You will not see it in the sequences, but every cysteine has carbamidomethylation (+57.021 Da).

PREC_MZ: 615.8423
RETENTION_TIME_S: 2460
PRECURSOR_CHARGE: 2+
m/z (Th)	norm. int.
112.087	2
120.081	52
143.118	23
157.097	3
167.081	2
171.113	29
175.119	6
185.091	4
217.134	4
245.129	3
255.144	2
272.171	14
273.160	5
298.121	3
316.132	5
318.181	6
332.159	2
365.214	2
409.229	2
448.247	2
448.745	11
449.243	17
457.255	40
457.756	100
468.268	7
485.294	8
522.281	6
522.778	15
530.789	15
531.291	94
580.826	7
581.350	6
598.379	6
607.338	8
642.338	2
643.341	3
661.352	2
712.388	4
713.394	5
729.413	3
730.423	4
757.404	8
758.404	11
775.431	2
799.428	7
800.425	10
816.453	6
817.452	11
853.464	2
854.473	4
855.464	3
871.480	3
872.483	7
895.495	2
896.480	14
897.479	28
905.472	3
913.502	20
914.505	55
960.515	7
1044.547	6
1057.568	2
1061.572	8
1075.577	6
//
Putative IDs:
1) AVFPSMIGRPR: 99%
Modified residues: none | Molecular formula: C55H91N17O13S | Explained intensity: 40% | Cleavages seen: 8 of 10 | Protein's organism: Homo sapiens | Neutral mass: 1229.670 Da | Order not shown by the fragments: A1-V2, G8-R9
Interpreted peaks: 175.119 y1 | 272.171 y2 | 485.294 y4 | 598.379 y5 | 729.413 y6 | 365.214 y6 2+ | 816.453 y7 | 913.502 y8 | 457.255 y8 2+ | 530.789 y9 2+ | 171.113 b2 | 318.181 b3 | 255.144 y2-NH3 | 468.268 y4-NH3 | 581.350 y5-NH3 | 712.388 y6-NH3 | 799.428 y7-NH3 | 895.495 y8-H2O | 896.480 y8-NH3 | 448.247 y8-H2O 2+ | 448.745 y8-NH3 2+ | 522.281 y9-NH3 2+ | 143.118 a2 | 298.121 internal PSM-H2O | 316.132 internal PSM | 332.159 internal FPS | 642.338 internal PSMIGR | 112.087 Imm-R-NH3 | 120.081 Imm-F

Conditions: Species: Homo sapiens. Digestion: trypsin. Fragmentation | HCD.